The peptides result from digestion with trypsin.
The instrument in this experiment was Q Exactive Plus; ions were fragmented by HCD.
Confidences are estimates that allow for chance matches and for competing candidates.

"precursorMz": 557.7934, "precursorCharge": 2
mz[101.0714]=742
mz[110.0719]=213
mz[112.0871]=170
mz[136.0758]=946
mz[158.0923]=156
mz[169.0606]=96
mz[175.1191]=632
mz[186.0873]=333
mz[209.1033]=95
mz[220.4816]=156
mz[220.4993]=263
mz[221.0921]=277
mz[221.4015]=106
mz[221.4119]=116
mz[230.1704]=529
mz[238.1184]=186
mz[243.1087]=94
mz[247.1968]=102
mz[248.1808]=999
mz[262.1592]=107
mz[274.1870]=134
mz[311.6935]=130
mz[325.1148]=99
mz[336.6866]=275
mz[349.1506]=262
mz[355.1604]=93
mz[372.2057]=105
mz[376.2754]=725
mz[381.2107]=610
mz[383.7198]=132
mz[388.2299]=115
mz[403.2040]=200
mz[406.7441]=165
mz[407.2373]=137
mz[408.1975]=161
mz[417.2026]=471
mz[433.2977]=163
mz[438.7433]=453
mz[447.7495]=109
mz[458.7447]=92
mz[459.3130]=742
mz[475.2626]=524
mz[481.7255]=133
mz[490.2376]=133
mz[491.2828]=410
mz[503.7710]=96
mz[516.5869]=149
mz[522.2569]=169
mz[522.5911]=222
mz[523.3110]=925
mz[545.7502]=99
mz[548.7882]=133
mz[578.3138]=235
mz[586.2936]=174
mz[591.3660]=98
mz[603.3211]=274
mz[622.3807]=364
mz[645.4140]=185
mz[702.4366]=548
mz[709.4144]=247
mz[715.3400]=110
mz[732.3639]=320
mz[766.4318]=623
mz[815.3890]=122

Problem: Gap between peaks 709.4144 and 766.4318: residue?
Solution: Taking the difference yields 57.0174, in agreement with glycine (G), residue mass 57.0215.

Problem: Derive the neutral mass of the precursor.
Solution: A neutral mass of 1113.572 Da follows from (m/z − 1.00728) × 2.

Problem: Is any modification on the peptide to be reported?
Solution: Yes. Present: oxidation on M7 and a TMT 6/10/11-plex tag on K8.

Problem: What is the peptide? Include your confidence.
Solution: YGQGSVM(+15.99)K(+229.16)
Conf.: firm, 99%

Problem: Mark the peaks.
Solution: imm. Y (136.08); y2 (523.31); imm. Q (101.07); y2-CH4SO (459.31); y1 (376.28); y5 (766.43); y5-CH4SO (702.44); tag ion (230.17); y6-H2O++ (438.74); y3 (622.38); b2 (221.09); b3 (349.15); y4 (709.41); y4-CH4SO (645.41); prec-H2O++ (548.79); y5++ (383.72); y6++ (447.75); int GQG (243.11)

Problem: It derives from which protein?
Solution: Protein RecA (recA, A0ABX6NL52), residues 27 to 34.